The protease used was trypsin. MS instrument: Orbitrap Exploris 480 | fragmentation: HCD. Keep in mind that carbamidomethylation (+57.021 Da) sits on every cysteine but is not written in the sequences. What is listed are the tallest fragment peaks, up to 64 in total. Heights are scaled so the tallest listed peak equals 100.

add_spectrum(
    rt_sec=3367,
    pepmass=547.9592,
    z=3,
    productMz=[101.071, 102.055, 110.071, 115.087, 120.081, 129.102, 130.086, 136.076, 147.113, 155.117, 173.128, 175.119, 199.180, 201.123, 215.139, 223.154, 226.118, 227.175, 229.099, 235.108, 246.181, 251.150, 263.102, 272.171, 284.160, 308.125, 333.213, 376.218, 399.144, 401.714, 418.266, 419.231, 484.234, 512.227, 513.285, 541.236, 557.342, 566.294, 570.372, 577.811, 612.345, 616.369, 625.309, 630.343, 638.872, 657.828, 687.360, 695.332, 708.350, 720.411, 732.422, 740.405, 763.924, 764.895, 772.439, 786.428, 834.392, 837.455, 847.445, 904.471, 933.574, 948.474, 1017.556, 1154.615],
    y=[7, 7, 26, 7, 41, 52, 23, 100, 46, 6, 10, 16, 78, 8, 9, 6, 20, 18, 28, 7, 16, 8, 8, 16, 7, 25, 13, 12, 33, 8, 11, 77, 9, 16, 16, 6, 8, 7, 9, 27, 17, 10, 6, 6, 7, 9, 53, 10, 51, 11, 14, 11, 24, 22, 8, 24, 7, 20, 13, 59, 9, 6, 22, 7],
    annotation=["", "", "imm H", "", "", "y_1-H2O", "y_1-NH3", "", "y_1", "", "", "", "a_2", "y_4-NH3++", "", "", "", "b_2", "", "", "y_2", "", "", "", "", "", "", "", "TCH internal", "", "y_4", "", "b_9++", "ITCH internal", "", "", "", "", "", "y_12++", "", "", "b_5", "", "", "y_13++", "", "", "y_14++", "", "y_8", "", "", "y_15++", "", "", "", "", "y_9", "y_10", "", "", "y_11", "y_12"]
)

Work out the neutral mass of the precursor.
Evaluating 3 × (m/z − 1.00728) gives 1640.856 Da.

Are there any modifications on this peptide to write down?
Yes, this peptide has deamidation on N8.

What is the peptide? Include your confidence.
{"IITCHIGN(+0.98)GGSITAVK": "99%"}

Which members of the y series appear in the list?
y1, y2, y4, y8, y9, y10, y11, y12, y13, y14 and y15.